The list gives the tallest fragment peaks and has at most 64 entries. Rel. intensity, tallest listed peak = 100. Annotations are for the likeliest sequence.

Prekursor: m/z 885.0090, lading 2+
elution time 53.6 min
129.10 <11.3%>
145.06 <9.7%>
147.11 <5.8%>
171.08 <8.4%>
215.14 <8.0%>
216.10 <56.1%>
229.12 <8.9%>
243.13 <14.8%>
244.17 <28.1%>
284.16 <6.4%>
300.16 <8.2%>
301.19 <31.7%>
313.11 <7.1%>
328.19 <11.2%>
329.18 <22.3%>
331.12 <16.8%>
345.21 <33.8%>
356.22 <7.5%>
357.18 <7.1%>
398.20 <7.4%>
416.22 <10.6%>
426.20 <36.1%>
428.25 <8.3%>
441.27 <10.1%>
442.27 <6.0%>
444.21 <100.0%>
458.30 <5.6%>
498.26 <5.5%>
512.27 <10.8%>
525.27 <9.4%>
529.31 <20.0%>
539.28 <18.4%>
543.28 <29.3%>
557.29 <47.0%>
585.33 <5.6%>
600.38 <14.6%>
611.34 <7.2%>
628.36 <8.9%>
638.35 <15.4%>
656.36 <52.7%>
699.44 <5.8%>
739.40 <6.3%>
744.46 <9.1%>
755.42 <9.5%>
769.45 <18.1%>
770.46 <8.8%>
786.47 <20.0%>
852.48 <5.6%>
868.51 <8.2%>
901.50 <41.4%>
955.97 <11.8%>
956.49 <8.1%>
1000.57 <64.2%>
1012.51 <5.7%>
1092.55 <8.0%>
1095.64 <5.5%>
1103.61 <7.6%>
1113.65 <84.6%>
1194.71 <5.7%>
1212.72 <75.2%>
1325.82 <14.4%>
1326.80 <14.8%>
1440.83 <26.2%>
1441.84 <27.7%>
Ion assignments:
y1 +K	147.11
y2 +P	244.17
y3 +T	345.21
y4 +L	458.30
y6 +AA	600.38
y7 +V	699.44
y8 +S	786.47
y9 +D	901.50
y10 +V	1000.57
y11 +I	1113.65
y12 +V	1212.72
y13 +I	1325.82
y14 +D	1440.83
b2 +SG	145.06
b3 +A	216.10
b4 +I	329.18
b5 +D	444.21
b6 +I	557.29
b7 +V	656.36
b8 +I	769.45
b9 +V	868.51
y1-H2O	129.10
y3-NH3	328.19
y4-NH3	441.27
y11-H2O	1095.64
y12-H2O	1194.71
b5-H2O	426.20
b6-H2O	539.28
b7-H2O	638.35
a4	301.19
a5	416.22
a7	628.36
internal LT	215.14
internal ID	229.12
internal AID	300.16
internal GAID	357.18
y14 iso1	1441.84
Peptide call: SGAIDIVIVDSVAALTPK, secure
Molecular formula: C79H137N19O26
Calculated mass: 1767.9982 Da
Precursor error: +3.0 ppm
Intensity explained: 78%
Backbone bonds with an ion: 15 of 17
Protein match: Protein RecA (recA, F0RHY0)
Location: 156-173
Species: Cellulophaga lytica
Order not fixed by the main ion series: S1-G2

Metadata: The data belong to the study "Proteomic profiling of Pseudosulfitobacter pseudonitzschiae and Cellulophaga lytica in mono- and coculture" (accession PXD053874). The study covers Cellulophaga lytica and Pseudosulfitobacter pseudonitzschiae. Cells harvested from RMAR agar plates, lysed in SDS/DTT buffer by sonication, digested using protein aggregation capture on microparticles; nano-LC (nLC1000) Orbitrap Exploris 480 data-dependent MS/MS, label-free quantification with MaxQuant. Sample conditions: material: cells from agar colonies; medium: RMAR agar (1.2% agar). Proteins were proteolysed with trypsin. Instrument: Orbitrap Exploris 480; fragmentation: HCD.